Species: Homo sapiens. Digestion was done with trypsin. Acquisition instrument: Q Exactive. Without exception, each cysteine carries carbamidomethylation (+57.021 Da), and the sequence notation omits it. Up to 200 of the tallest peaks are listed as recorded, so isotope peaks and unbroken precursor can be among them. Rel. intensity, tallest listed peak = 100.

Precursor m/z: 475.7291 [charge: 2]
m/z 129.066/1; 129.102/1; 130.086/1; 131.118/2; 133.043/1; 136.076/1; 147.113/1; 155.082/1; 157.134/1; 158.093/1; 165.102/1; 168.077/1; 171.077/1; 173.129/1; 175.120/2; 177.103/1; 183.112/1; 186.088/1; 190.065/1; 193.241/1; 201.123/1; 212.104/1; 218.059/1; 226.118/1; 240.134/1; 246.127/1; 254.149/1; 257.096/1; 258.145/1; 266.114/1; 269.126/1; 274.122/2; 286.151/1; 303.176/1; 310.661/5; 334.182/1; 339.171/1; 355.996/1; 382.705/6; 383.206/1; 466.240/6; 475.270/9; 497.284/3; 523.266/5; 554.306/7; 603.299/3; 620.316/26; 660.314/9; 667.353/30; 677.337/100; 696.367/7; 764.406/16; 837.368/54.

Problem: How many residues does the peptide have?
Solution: The peptide is 8 residues long.

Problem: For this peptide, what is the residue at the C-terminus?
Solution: Arginine (R).

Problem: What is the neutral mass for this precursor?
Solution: M = (m/z − 1.00728) × 2 = 949.444 Da.

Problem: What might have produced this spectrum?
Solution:
- ICGPGYQR, probability 0.99

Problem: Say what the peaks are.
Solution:
| m/z | ion |
|---|---|
| 133.04 | immonium C(cam) |
| 136.08 | immonium Y |
| 155.08 | GP internal |
| 158.09 | y1-NH3 |
| 175.12 | y1 |
| 190.07 | CG-CO internal |
| 212.10 | GPG internal |
| 218.06 | CG internal |
| 246.13 | a2 |
| 274.12 | b2 |
| 286.15 | y2-NH3 |
| 303.18 | y2 |
| 310.66 | y5 2+ |
| 339.17 | y6 2+ |
| 466.24 | y3 |
| 523.27 | y4 |
| 620.32 | y5 |
| 660.31 | y6-NH3 |
| 677.34 | y6 |
| 837.37 | y7 |

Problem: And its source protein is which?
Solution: Fibrillin-1 (FBN1, P35555), residues 2275 to 2282.

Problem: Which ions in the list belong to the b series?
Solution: b2.

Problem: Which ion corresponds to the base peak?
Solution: The signal at m/z 677.337 is annotated y6: the last 6 residues (GPGYQR), charge 1+.